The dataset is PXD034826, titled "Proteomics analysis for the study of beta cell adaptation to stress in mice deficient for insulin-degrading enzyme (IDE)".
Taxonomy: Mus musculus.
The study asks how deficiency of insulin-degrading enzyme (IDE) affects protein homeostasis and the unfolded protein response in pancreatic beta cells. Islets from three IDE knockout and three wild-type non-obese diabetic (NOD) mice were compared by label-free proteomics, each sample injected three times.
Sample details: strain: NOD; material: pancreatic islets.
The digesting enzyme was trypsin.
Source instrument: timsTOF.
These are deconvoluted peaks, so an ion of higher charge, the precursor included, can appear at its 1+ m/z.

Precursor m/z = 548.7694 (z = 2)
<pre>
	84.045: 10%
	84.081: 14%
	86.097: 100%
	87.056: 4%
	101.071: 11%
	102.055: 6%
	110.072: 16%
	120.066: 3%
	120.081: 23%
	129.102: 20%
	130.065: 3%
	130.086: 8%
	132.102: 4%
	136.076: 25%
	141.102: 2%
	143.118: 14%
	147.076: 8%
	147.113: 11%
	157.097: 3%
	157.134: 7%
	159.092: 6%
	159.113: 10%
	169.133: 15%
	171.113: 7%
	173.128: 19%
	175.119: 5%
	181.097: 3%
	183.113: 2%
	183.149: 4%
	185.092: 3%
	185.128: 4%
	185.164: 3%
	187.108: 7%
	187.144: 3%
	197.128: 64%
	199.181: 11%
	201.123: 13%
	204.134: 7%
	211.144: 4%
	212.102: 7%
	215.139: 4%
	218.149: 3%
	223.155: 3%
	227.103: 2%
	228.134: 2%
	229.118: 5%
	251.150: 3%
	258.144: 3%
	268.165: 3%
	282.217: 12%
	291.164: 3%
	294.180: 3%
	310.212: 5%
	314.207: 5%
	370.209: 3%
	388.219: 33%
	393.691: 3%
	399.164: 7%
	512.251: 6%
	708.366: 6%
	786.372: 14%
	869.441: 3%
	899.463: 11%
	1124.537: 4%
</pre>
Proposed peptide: GGPVTEDFFK
Estimated confidence: 0.90
Next best: none close
Calculated monoisotopic mass: 1095.5237 Da
Mass error: +0.5 ppm
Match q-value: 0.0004
Species: Mus musculus
Order not shown by the fragments: G1-P3, T5-F8
Peaks accounted for: E-H2O immonium = 84.05 | K-NH3 immonium = 84.08 | a2 = 87.06 | E immonium = 102.06 | F immonium = 120.08 | y1-H2O = 129.10 | y1-NH3 = 130.09 | y1 = 147.11 | b3 = 212.10 | y2 = 294.18 | y6²⁺ = 393.69 | y6 = 786.37